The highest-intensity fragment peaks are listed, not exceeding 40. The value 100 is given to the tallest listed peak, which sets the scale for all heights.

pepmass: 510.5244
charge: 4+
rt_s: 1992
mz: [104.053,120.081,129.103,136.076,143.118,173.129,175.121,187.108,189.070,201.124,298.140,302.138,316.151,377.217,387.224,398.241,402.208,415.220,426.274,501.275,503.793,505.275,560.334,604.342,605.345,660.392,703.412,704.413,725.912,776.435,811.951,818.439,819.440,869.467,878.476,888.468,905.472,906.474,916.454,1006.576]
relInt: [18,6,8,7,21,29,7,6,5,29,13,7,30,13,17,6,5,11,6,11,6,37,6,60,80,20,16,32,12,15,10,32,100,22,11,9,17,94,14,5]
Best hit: MGIDATMSLLKGKEEFIR, very strong, 99%
Modifications: none
Bonds covered: 10 of 17
Organism: Methanococcus maripaludis
Observed mass: 2038.068 Da
Order taken from the database: M1-G2, S8-L9, G12-I17
Assignments: 104.053 -> imm M, 120.081 -> imm F, 175.121 -> y1, 189.070 -> b2, 503.793 -> y8^2, 560.334 -> y9^2, 660.392 -> y11^2, 725.912 -> y12^2, 776.435 -> y13^2, 811.951 -> y14^2, 869.467 -> y15^2, 878.476 -> y7, 1006.576 -> y8

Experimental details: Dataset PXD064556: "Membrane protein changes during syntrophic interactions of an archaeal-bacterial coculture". Species listed for the study: Nitratidesulfovibrio vulgaris str. Hildenborough and Methanococcus maripaludis S2. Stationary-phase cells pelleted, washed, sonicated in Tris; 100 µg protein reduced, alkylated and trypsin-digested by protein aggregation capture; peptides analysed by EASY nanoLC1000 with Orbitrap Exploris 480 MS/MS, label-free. The sample: treatment: monoculture; material: whole cells; medium: CCMA medium, anaerobic, 37 °C; time: stationary phase. enzyme=trypsin. For these measurements the instrument was Orbitrap Exploris 480 and fragmentation was done by HCD.